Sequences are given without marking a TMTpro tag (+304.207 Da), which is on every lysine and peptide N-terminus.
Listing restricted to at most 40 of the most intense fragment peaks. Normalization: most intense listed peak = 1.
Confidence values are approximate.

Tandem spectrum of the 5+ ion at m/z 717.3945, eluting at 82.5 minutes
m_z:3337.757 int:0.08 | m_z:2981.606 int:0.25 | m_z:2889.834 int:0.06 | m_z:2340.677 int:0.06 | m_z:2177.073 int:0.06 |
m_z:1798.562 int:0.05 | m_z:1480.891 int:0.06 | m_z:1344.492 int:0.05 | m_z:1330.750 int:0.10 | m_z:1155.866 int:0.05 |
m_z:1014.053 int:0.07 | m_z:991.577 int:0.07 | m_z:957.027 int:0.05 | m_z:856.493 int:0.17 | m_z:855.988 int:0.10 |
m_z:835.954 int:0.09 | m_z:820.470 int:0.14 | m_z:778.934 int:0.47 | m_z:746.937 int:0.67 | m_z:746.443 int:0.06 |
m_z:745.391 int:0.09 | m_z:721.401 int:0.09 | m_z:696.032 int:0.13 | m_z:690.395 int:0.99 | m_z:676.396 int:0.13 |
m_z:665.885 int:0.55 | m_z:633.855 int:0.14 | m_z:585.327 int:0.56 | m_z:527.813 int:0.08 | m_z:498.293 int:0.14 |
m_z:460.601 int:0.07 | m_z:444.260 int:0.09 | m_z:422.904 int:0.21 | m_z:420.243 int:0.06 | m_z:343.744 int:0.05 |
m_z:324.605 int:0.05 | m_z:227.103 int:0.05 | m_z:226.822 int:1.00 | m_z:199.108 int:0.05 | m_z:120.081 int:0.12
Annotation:
ion	m/z
y3^3	226.822
b7^2	690.395
b8^2	746.937
b5^2	585.327
y9^2	665.885
y11^2	778.934
b10^2 M+1	856.493
b9^2	820.470
b6^2	633.855
imm F	120.081
b10^2	855.988
y9	1330.750
y12^2	835.954
y9^3	444.260
y10-H2O^2	721.401
b4^2	527.813
b13^2	1014.053
y6	991.577
b1	420.243
b12^2	957.027
int PE	227.103
int TP	199.108
Putative IDs: {"DMAKDPIIFAMANPEPEITPDKAR": "99%"}
Modified residues: only the fixed ones
Chemical formula: C141[13C]21H263N33[15N]6O46S2
Precursor mass error: -1.3 ppm
Share of listed intensity explained: 78%
Cleavages seen: 13 of 23
Stretches of unproven order: M2-K4, M11-A12, P14-E15, P16-I18, T19-D21, K22-R24

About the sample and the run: The biological source of the sample is Bdellovibrio bacteriovorus HD100. The sample: strain: HD100 and K-12 MG1655; material: cell pellet; genotype: wild type; medium: Ca/HEPES buffer. Protease: trypsin. The spectra were recorded on Orbitrap Fusion Lumos.